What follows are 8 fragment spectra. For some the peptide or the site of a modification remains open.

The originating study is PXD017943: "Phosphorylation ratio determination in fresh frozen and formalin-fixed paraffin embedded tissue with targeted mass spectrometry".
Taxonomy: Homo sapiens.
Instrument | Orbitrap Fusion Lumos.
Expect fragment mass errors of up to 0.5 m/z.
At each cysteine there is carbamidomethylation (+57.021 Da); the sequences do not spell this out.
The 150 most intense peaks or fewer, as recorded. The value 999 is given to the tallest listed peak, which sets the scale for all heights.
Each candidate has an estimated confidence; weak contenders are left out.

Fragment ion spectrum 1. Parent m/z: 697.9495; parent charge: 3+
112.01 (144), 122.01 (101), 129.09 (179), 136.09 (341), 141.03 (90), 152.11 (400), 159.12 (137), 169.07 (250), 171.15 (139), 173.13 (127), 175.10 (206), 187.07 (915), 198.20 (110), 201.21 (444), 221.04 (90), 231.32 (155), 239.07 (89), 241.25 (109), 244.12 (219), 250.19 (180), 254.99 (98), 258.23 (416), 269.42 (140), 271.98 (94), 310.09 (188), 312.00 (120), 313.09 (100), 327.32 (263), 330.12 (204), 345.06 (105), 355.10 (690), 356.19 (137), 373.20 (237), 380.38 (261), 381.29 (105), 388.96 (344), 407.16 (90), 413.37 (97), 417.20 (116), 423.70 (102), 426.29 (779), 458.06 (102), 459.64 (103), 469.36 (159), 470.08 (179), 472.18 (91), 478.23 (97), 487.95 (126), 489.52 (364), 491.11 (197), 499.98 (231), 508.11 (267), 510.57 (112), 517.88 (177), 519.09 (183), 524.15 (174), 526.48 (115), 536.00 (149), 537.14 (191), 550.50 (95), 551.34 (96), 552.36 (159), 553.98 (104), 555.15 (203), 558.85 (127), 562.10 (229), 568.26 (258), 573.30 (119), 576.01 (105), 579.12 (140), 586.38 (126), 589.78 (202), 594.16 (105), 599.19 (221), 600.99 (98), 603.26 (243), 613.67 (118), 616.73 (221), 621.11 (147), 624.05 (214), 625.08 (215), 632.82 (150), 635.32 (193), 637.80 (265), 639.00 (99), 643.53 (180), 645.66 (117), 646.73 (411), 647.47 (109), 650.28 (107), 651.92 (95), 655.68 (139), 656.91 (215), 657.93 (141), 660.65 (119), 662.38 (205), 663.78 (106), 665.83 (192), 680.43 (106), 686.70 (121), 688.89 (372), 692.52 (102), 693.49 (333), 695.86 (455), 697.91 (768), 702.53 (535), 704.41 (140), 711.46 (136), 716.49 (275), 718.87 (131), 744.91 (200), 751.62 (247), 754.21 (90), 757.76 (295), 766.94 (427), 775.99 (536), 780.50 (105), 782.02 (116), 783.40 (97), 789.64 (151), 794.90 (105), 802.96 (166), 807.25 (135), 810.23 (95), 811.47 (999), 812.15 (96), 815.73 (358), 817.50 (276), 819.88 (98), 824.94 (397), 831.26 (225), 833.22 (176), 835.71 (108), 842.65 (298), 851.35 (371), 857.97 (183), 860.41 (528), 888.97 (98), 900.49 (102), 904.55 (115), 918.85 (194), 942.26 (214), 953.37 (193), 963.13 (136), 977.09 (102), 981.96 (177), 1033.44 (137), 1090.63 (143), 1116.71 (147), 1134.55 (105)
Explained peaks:
  175.10 y(1) +R
  417.20 y(3) +NK
  647.47 y(5) +ET
  695.86 y(12)^2+
  824.94 y(14)^2+ +EE
  981.96 y(18)^2+
  187.07 b(2) +EG
  244.12 b(3) +G
  373.20 b(4) +E
  573.30 b(6) +AE
  702.53 b(7) +E
  716.49 y(6)-98
  817.50 y(7)-98
  775.99 y(14)-98^2+
  811.47 y(15)-98^2+
  355.10 b(4)-18
  426.29 b(5)-18
  159.12 a(2)
  860.41 b(9) or y(15)^2+
  356.19 b(4)-18 isotope
Leading candidate: EGGEAEESATDTTS(ph)ETNKR (prob. 0.45); else EGGEAEESATDTTSET(ph)NKR (prob. 0.40); else EGGEAEESATDTT(ph)SETNKR (prob. 0.05)
These differ only in where the modification sits.
Protein's organism: Homo sapiens

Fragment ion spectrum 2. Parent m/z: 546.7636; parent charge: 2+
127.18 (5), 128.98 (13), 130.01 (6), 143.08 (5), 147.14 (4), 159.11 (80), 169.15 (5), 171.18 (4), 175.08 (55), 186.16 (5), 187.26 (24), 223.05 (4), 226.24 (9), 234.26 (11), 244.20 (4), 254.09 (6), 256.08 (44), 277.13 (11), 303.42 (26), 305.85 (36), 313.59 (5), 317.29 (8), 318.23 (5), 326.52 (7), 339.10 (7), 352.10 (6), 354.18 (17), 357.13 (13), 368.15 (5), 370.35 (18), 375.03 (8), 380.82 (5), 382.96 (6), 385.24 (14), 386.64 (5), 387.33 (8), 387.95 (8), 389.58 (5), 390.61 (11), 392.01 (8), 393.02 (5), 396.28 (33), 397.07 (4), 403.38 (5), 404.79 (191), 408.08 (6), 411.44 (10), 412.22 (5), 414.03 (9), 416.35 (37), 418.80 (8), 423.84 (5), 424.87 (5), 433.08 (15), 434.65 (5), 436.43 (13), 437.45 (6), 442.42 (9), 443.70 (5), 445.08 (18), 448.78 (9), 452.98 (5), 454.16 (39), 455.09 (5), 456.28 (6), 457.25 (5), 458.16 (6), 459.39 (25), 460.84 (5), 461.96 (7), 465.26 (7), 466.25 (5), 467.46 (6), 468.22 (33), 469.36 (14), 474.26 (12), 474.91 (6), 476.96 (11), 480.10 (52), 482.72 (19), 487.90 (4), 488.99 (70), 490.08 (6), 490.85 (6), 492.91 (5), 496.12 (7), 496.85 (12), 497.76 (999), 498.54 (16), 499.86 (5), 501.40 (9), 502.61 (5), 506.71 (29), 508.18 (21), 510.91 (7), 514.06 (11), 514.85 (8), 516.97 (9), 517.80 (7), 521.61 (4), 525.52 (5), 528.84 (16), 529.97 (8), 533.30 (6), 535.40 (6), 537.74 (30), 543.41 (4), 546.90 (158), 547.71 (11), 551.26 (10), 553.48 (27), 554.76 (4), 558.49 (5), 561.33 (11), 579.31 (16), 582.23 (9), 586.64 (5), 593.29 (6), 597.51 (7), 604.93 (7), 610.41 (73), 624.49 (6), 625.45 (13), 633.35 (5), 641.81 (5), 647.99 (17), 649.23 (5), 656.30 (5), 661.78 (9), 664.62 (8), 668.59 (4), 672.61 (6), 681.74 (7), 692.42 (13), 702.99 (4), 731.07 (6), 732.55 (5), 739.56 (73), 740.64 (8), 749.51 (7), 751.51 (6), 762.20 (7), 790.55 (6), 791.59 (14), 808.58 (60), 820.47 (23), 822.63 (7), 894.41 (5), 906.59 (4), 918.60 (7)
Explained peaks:
  175.08 y(1) +R
  303.42 y(2) +K
  416.35 y(3) +L
  553.48 y(4) +H
  610.41 y(5) +G
  305.85 y(5)^2+
  739.56 y(6) +E
  187.26 b(2) +SV
  808.58 y(7)-98
  404.79 y(7)-98^2+
  256.08 b(3)-98
  820.47 b(8)-98
  159.11 a(2)
  497.76 parent-98^2+
  740.64 y(6) isotope
Leading candidate: SVS(ph)EGHLKR (prob. 0.99)
Modified residues: phosphorylation on S3 | Share of listed intensity explained: 55% | Protein's organism: Homo sapiens | Order not shown by the fragments: S1-V2

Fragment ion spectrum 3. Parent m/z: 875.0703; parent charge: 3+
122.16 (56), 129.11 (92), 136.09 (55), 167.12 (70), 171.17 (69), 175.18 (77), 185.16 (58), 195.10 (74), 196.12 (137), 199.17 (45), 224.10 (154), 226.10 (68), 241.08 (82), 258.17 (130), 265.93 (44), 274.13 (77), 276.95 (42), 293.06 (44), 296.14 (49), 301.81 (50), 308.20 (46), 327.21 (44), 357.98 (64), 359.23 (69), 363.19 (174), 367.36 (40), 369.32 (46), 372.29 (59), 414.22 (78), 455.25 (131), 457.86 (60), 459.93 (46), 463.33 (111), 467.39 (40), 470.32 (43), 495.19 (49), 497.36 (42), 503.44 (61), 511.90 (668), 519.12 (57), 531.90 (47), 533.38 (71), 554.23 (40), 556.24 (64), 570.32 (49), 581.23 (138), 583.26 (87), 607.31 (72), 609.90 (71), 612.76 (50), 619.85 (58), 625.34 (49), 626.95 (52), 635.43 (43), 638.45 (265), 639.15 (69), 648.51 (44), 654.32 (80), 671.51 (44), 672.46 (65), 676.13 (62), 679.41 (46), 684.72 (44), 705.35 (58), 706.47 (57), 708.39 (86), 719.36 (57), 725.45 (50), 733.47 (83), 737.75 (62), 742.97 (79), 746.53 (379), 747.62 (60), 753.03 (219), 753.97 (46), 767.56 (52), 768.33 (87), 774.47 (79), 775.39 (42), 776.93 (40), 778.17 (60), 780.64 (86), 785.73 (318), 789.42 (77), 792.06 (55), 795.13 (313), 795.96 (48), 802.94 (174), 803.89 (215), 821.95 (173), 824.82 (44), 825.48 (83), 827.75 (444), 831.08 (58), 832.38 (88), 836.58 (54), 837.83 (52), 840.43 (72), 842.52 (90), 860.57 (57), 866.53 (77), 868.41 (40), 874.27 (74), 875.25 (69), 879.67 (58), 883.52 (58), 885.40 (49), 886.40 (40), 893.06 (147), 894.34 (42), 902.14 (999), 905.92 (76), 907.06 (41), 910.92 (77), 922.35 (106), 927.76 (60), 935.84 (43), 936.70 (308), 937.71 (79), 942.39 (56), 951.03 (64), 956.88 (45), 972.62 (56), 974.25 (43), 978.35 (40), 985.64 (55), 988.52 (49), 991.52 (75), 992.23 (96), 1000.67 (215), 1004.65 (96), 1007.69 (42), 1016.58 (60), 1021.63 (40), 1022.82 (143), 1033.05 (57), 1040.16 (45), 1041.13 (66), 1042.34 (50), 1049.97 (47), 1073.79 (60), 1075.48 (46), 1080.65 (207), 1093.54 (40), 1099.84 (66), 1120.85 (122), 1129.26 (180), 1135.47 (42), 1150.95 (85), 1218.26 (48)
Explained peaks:
  175.18 y(1) +R
  359.23 y(3) +PS
  258.17 y(4)^2+ +R
  725.45 y(6) +PI
  363.19 y(6)^2+
  1022.82 y(9) +PSL
  511.90 y(9)^2+
  638.45 y(12)^2+ +GPV
  746.53 y(14)^2+ +SE
  802.94 y(15)^2+ +I
  902.14 y(17)^2+ +PT
  785.73 y(21)^3+
  708.39 y(6)-17
  1004.65 y(9)-18
  936.70 y(18)-98^2+
  1000.67 y(19)-98^2+
  1080.65 y(20)-98^2+
  556.24 b(5)-98
  241.08 a(2)
  893.06 y(17)-18^2+ or b(16)^2+
  1129.26 y(21)-98^2+ or y(20)^2+
  842.52 parent-98^3+
Leading candidate: TS(ph)PCQS(ph)PTISEGPVPSLPIRPSR (prob. 0.80); else T(ph)SPCQS(ph)PTISEGPVPSLPIRPSR (prob. 0.15)
These differ only in where the modification sits.
Protein's organism: Homo sapiens

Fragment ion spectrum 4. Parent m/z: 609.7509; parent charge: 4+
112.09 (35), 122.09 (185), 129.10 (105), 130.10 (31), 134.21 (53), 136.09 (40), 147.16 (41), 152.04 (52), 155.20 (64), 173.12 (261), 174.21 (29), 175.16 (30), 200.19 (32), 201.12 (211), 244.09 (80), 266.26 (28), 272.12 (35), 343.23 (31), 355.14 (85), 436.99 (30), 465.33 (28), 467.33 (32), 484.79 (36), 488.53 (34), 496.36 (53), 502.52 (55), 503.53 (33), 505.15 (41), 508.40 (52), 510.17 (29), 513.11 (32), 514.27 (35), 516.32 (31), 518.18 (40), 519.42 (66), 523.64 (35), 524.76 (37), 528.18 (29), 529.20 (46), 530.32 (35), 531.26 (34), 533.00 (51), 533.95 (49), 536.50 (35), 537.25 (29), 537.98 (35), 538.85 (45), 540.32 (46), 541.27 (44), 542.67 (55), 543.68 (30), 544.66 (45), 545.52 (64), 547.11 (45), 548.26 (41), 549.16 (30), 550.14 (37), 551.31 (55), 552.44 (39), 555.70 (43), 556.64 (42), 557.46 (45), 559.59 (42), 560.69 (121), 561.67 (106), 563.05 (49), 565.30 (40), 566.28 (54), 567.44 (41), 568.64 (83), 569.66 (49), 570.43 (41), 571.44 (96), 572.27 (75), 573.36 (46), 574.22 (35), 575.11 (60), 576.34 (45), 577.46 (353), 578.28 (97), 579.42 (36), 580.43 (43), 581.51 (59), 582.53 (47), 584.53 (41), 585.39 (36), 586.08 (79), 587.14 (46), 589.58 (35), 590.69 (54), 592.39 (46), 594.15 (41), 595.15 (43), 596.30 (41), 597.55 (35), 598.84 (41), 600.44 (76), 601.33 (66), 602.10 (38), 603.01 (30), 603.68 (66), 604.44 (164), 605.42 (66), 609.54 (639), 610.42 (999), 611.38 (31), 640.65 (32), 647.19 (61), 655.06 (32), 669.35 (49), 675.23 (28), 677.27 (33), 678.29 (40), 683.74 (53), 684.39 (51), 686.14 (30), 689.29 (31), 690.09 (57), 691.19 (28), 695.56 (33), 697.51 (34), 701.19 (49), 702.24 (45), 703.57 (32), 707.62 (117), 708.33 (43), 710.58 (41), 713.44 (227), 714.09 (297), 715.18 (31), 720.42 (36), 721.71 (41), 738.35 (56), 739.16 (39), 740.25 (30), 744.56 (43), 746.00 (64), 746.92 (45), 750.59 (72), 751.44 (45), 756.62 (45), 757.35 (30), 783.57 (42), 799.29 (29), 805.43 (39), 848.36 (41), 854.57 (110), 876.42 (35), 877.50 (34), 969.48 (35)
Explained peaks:
  147.16 y(1) +K
  508.40 y(4) +SHH
  738.35 y(6) +DD
  201.12 b(2) +AE
  272.12 b(3) +A
  266.26 y(2)-18
  604.44 y(11)-98^2+
  173.12 a(2)
  568.64 y(10)-98^2+ or y(9)^2+
Leading candidate: AEAEENEKETAVS(ph)TEDDSHHK (prob. 0.60); else AEAEENEKETAVST(ph)EDDSHHK (prob. 0.30); else AEAEENEKETAVSTEDDS(ph)HHK (prob. 0.05)
These differ only in where the modification sits.
Protein's organism: Homo sapiens

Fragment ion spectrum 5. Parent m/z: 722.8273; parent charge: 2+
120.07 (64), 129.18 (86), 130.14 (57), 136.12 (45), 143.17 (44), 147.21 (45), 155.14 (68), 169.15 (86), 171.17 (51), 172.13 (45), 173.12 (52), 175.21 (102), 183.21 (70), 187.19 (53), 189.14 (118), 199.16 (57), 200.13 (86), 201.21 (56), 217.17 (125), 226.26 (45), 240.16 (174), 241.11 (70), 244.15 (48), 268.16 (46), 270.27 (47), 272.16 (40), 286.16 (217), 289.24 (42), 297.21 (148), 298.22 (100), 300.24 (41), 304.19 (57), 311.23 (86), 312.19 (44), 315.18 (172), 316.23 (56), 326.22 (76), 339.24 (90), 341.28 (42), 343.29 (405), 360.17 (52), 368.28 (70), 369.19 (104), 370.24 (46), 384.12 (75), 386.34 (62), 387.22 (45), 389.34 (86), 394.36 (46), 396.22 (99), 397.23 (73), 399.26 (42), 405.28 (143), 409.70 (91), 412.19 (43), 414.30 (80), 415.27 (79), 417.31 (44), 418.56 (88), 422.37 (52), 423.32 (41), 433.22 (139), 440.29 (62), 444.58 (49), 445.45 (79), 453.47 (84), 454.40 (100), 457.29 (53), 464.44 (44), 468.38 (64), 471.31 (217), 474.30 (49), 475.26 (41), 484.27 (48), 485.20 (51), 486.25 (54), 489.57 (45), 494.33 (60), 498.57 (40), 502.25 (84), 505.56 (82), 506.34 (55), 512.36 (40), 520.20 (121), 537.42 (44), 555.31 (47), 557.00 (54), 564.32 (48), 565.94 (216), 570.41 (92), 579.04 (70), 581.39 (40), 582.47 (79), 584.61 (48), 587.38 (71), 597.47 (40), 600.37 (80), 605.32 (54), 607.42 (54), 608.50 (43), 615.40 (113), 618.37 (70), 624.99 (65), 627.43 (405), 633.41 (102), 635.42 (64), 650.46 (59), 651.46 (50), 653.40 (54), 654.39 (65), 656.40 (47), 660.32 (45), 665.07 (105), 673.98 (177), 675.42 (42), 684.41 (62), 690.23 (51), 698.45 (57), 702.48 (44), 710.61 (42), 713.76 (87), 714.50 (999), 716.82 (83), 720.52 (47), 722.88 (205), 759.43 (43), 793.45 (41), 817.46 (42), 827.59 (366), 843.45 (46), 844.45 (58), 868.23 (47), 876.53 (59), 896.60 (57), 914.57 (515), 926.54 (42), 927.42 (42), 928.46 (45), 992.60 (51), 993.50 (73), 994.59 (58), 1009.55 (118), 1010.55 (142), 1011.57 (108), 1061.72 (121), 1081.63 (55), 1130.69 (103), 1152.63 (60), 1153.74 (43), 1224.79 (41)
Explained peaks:
  175.21 y(1) +R
  343.29 y(3) +PA
  471.31 y(4) +Q
  570.41 y(5) +V
  627.43 y(6) +G
  714.50 y(7) +S
  827.59 y(8) +I
  914.57 y(9) +S
  1061.72 y(10) +F
  217.17 b(2) +SE
  384.12 b(3) +S(ph)
  326.22 y(3)-17
  454.40 y(4)-17
  896.60 y(9)-18
  1130.69 y(11)-98
  565.94 y(11)-98^2+
  199.16 b(2)-18
  200.13 b(2)-17
  286.16 b(3)-98
  433.22 b(4)-98
  520.20 b(5)-98
  633.41 b(6)-98
  720.52 b(7)-98
  876.53 b(9)-98
  189.14 a(2)
  673.98 parent-98^2+
  713.76 parent-18^2+
  120.07 imm(F)
Leading candidate: SES(ph)FSISGVQPAR (prob. 0.90); else S(ph)ESFSISGVQPAR (prob. 0.05)
These differ only in where the modification sits.
Modified residues: phosphorylation on S3 | Share of listed intensity explained: 40% | Protein's organism: Homo sapiens | Order not shown by the fragments: S1-E2, P11-A12

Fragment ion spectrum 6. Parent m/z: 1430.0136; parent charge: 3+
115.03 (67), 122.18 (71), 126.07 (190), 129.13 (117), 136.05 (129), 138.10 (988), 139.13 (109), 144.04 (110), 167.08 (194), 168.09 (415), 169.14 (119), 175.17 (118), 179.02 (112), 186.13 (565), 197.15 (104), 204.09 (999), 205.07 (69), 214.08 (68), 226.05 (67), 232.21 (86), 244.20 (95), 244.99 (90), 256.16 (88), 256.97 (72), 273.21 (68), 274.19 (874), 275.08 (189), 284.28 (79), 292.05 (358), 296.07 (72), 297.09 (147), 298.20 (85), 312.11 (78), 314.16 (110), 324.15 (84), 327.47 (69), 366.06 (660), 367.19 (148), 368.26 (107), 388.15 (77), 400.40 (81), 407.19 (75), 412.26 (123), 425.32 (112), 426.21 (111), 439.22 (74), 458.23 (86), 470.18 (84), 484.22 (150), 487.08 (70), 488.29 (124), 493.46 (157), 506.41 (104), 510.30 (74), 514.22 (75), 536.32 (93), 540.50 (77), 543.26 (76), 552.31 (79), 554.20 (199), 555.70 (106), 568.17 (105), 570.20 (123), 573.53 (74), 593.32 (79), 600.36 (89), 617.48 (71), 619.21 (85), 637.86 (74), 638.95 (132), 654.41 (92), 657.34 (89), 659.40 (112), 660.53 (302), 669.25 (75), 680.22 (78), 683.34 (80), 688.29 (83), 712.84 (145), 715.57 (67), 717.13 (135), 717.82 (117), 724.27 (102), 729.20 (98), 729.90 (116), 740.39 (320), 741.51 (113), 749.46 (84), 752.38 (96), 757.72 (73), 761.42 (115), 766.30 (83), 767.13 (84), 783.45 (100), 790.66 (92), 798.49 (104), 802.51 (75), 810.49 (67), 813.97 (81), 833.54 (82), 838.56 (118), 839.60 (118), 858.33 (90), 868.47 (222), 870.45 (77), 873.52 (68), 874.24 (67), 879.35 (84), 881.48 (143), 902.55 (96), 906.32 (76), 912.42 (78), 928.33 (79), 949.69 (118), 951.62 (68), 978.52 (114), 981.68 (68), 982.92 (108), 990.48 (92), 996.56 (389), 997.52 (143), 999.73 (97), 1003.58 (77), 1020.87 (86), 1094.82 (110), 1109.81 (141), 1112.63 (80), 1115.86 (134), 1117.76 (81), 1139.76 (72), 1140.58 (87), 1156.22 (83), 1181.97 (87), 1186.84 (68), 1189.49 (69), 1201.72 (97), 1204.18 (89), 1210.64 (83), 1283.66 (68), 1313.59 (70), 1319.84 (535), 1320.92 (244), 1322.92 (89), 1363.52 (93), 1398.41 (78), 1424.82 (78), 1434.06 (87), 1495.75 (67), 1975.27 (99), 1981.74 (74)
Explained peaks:
  175.17 y(1) +R
  312.11 y(2) +H
  425.32 y(3) +L
  554.20 y(4) +E
  669.25 y(5) +D
  740.39 y(6) +A
  868.47 y(7) +Q
  996.56 y(8) +Q
  1109.81 y(9) +L
  1319.84 y(11) +PL
  660.53 y(11)^2+
  717.13 y(12)^2+ +L
  1117.76 y(21)^2+
  244.20 b(2) +KD
  752.38 b(6)
  881.48 b(7) +E
  1139.76 b(9) +EE
  570.20 b(9)^2+
  1210.64 b(10) +A
  536.32 y(4)-18
  978.52 y(8)-18
  226.05 b(2)-18
  214.08 b(4)-98^2+
  654.41 b(6)-98
  783.45 b(7)-98
  912.42 b(8)-98
  1112.63 b(10)-98
  741.51 y(6) isotope
  997.52 y(8) isotope
  1320.92 y(11) isotope
Leading candidate: KDS(ph)LDLEEEAASGASSALEAGGSSGLEDVLPLLQQADELHR (prob. 0.98)
Modified residues: phosphorylation on S3 | Share of listed intensity explained: 23% | Protein's organism: Homo sapiens | Order not shown by the fragments: K1-D2, S3-L6, A11-A20, G21-V29, P31-L32

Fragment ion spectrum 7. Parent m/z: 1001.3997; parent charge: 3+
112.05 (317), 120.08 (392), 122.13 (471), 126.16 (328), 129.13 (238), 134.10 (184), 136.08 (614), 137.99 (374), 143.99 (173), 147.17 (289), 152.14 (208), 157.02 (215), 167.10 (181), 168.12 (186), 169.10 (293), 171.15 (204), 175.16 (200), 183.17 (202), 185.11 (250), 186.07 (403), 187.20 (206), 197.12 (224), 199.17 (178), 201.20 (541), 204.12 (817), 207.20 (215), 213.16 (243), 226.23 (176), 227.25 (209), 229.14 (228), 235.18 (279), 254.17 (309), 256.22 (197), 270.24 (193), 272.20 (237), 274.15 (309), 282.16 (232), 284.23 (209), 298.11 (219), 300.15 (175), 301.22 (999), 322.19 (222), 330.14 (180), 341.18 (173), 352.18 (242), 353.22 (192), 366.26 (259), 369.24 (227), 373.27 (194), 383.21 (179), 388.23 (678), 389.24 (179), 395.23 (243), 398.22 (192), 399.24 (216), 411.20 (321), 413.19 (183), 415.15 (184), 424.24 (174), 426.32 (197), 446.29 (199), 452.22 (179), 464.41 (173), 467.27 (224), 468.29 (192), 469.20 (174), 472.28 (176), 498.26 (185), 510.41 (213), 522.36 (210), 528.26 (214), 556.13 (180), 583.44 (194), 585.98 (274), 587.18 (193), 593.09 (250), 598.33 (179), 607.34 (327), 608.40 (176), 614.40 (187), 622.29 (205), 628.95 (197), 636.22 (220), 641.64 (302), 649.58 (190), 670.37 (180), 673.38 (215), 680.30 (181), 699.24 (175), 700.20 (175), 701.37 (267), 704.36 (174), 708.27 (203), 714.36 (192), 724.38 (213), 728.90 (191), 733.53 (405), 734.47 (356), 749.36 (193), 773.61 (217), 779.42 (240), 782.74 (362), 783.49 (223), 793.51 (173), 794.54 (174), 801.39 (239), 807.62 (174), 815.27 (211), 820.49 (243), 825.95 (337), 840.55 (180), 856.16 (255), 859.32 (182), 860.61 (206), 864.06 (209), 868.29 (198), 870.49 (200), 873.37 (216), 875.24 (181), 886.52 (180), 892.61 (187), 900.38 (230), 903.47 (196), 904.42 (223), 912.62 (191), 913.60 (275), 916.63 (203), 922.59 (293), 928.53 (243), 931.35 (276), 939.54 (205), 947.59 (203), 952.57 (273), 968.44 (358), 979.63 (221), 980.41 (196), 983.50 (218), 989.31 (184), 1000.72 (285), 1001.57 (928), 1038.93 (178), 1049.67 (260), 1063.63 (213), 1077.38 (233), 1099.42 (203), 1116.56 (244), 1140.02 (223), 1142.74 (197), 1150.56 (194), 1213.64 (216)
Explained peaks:
  147.17 y(1) +K
  204.12 y(2) +G
  301.22 y(3) +P
  388.23 y(4) +S
  733.53 y(7) +PTF
  820.49 y(8) +S
  1116.56 y(10) +S(ph)E
  1213.64 y(11) +P
  607.34 y(11)^2+
  782.74 y(14)^2+ +PSS(ph)
  1063.63 y(19)^2+
  1150.56 y(21)^2+ +SS
  235.18 b(2) +AY
  322.19 b(3) +S
  129.13 y(1)-18
  186.07 y(2)-18
  284.23 y(3)-17
  1099.42 y(10)-17
  968.44 parent-98^3+
  120.08 imm(F)
  136.08 imm(Y)
  389.24 y(4) isotope
Leading candidate: AYSYFASSS(ph)PPLSPSS(ph)PS(ph)ESPTFSPGK (prob. 0.40); else AYSYFASSSPPLS(ph)PSS(ph)PS(ph)ESPTFSPGK (prob. 0.15); else AYSYFAS(ph)SSPPLSPSS(ph)PS(ph)ESPTFSPGK (prob. 0.15); else AYS(ph)YFASSSPPLSPSS(ph)PSES(ph)PTFSPGK (prob. 0.10)
These differ only in where the modification sits.

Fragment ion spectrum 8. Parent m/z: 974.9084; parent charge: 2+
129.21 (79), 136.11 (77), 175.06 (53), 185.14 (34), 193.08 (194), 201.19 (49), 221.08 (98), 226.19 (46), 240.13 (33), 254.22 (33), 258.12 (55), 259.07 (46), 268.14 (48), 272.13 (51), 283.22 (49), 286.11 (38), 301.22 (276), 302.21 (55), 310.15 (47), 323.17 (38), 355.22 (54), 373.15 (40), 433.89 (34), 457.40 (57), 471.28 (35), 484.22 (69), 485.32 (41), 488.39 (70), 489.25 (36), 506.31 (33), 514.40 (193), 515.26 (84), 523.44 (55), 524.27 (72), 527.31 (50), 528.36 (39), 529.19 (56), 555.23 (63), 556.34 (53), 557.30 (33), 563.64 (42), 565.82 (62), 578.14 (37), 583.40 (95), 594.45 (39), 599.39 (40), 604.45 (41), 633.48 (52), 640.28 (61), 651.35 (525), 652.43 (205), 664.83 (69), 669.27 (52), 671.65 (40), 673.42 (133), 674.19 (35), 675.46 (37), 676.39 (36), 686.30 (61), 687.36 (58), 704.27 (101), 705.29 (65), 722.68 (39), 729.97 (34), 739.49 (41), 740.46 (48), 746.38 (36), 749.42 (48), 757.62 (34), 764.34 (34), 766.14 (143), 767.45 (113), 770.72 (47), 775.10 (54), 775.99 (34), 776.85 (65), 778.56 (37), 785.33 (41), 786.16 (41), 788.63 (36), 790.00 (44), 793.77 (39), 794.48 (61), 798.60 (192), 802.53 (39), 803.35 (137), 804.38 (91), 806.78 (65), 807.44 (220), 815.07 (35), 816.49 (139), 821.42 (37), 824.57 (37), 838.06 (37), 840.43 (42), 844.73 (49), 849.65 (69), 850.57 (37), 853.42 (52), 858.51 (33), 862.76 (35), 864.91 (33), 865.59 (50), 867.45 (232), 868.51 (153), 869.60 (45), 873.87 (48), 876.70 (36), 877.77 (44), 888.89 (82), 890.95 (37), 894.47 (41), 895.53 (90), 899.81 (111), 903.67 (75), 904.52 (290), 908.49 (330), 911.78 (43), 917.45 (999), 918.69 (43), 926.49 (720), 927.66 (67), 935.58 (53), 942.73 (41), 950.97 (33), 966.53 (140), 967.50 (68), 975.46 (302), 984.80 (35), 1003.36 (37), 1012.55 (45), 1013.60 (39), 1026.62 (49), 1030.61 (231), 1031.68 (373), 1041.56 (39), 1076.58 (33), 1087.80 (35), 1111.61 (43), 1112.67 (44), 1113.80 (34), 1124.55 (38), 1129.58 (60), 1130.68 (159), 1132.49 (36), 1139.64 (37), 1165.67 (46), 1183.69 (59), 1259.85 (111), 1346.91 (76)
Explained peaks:
  301.22 y(3) +PGK
  457.40 y(4) +R
  514.40 y(5) +G
  651.35 y(6) +H
  867.45 y(8) +TD
  1030.61 y(9) +Y
  1129.58 y(10) +V
  221.08 b(2) +GY
  1012.55 y(9)-18
  1111.61 y(10)-18
  506.31 b(5)-98
  821.42 b(8)-98
  193.08 a(2)
  673.42 y(12)^2+ or b(6)-18
  136.11 imm(Y)
  515.26 y(5) isotope
  652.43 y(6) isotope
  868.51 y(8) isotope
Leading candidate: GYTS(ph)DSEVYTDHGRPGK (prob. 0.50); else GYTSDS(ph)EVYTDHGRPGK (prob. 0.25); else GYT(ph)SDSEVYTDHGRPGK (prob. 0.20)
These differ only in where the modification sits.
Protein's organism: Homo sapiens